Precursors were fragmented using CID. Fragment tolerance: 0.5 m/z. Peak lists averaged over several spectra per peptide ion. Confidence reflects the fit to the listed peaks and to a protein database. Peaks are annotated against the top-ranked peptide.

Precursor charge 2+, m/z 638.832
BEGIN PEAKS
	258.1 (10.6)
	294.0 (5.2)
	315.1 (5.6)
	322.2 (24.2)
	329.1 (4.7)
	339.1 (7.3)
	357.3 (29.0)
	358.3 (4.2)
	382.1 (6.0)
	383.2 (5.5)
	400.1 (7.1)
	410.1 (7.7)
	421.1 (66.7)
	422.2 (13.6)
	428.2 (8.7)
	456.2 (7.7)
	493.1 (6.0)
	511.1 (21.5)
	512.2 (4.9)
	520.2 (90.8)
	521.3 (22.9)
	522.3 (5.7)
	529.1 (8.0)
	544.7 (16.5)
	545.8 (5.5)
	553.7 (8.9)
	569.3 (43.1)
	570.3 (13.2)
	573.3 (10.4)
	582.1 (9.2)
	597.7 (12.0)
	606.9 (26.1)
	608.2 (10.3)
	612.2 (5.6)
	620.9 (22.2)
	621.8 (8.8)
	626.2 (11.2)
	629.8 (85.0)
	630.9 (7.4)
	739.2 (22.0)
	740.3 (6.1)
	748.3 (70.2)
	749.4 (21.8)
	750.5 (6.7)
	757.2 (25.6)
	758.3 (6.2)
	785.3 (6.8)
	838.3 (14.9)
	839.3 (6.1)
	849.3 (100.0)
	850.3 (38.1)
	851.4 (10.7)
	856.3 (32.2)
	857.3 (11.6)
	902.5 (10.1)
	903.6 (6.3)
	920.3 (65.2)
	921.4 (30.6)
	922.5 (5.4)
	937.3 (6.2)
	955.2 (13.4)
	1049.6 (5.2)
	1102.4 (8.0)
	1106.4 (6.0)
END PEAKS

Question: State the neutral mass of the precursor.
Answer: Evaluating 2 × (m/z − 1.00728) gives 1275.649 Da.

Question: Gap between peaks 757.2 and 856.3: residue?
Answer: For a gap of 99.1, the match is valine (V), with residue mass 99.1.

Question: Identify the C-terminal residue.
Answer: That is arginine (R).

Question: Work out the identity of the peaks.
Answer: 421.1 is y3 +VM(+15.99)R, 520.2 is y4 +V, 748.3 is y6 +DI, 849.3 is y7 +T, 920.3 is y8 +A, 1106.4 is y10 +GE, 553.7 is y10++, 582.1 is y11++ +G, 428.2 is b5, 529.1 is b6 +T, 757.2 is b8 +DI, 856.3 is b9 +V, 1102.4 is b11 +VM(+15.99), 544.7 is y10-H2O++, 573.3 is y11-H2O++, 339.1 is b4-H2O, 410.1 is b5-H2O, 511.1 is b6-H2O, 626.2 is b7-H2O, 739.2 is b8-H2O, 838.3 is b9-H2O, 937.3 is b10-H2O, 329.1 is a4, 400.1 is a5, 629.8 is prec-H2O++, 422.2 is y3 isotope, 512.2 is b6-H2O isotope, 521.3 is y4 isotope, 740.3 is b8-H2O isotope, 749.4 is y6 isotope, 758.3 is b8 isotope, 850.3 is y7 isotope, 857.3 is b9 isotope, 921.4 is y8 isotope

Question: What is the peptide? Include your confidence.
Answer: LGGEATDIVVM(+15.99)R
Match confidence: very high, 99%

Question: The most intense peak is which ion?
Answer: At m/z 849.3: y7, corresponding to the last 7 residues (TDIVVMR), charge 1+.